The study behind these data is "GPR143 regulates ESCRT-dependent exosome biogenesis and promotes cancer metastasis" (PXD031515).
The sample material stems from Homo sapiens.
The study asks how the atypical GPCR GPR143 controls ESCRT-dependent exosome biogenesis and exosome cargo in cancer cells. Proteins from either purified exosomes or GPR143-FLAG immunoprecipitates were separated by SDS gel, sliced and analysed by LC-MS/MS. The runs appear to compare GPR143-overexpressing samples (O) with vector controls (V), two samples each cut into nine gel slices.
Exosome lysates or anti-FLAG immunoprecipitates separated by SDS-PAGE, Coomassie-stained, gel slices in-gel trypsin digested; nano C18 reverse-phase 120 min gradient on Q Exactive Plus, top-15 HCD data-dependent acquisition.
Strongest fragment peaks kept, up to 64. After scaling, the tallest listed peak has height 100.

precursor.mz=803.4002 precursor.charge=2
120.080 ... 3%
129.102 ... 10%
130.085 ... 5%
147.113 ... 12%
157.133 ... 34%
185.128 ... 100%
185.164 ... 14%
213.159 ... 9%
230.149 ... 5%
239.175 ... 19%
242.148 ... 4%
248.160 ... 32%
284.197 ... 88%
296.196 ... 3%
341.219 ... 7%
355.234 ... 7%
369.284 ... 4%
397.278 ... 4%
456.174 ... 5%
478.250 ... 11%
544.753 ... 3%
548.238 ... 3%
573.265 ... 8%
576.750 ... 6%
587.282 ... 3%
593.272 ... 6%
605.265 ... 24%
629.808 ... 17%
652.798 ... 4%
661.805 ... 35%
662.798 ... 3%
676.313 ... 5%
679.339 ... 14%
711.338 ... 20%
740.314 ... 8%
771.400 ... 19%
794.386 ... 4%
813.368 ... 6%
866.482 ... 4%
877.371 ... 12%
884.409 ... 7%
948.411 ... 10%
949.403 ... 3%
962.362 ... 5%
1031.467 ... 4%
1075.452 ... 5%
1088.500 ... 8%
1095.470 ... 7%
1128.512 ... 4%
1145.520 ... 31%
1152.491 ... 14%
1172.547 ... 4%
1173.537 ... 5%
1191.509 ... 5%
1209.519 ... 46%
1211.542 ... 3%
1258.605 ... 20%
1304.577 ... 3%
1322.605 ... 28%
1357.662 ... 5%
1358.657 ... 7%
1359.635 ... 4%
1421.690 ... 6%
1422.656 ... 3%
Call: ALVLGGFAHM[+15.9949]DTETK (high)
Chemical formula: C70H112N18O23S
Calculated monoisotopic mass: 1604.7868 Da
Precursor mass error: -0.6 ppm
Share of listed intensity explained: 90%
Backbone bonds with an ion: 12 of 14
Source protein: Exportin-4 (XPO4, Q9C0E2)
Protein positions: 754-768
Protein's organism: Homo sapiens
Residues whose order the peaks leave open: A1-L2, T12-E13
Fragment annotation:
  120.080 imm F
  129.102 y1-H2O
  130.085 y1-NH3
  147.113 y1
  157.133 a2
  185.128 b2
  185.164 int. LV-CO
  213.159 int. LV
  230.149 y2-H2O
  248.160 y2
  284.197 b3
  369.284 a4
  397.278 b4
  478.250 y4
  544.753 y10-CH4SO++
  548.238 y9++
  573.265 y11-CH4SO++
  576.750 y10++
  593.272 y5
  605.265 y11++
  629.808 y12-CH4SO++
  652.798 y12-H2O++
  661.805 y12++
  676.313 y6-CH4SO
  679.339 y13-CH4SO++
  711.338 y13++
  740.314 y6
  771.400 parent-CH4SO++
  794.386 parent-H2O++
  813.368 y7-CH4SO
  866.482 b9
  877.371 y7
  884.409 y8-CH4SO
  948.411 y8
  949.403 y8 M+1
  1031.467 y9-CH4SO
  1088.500 y10-CH4SO
  1095.470 y9
  1145.520 y11-CH4SO
  1152.491 y10
  1191.509 y11-H2O
  1209.519 y11
  1258.605 y12-CH4SO
  1304.577 y12-H2O
  1322.605 y12
  1357.662 y13-CH4SO
  1358.657 b13
  1421.690 y13